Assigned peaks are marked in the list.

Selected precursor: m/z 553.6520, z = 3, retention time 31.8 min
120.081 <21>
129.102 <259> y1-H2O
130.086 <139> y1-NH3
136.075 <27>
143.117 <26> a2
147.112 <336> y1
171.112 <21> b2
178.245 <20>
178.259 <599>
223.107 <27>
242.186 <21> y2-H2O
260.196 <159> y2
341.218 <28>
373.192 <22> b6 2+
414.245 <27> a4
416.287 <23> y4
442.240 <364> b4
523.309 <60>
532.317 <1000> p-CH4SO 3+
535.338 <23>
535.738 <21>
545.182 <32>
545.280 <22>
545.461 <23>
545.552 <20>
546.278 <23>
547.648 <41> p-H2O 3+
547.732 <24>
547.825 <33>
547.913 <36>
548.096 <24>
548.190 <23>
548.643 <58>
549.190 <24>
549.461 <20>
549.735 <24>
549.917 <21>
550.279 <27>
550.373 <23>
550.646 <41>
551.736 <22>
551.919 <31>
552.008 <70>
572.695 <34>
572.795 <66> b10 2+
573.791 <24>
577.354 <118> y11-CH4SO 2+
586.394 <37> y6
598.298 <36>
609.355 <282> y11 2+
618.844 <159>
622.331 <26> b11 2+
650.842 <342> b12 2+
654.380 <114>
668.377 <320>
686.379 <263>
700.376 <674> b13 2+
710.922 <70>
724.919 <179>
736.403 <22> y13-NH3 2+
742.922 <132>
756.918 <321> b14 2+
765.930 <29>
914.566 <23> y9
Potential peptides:
  AVRDM(+15.99)RQTVAVGVIK 99%
Modified residues: oxidation on M5; Chemical formula: C70H127N23O21S; Precursor neutral mass: 1657.934 Da

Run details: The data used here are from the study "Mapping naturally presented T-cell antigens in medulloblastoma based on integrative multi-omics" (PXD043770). This one is from Homo sapiens. Was there a digestion step? No, the peptides were measured without protease treatment. Acquisition details: instrument Orbitrap Fusion Lumos, fragmentation HCD.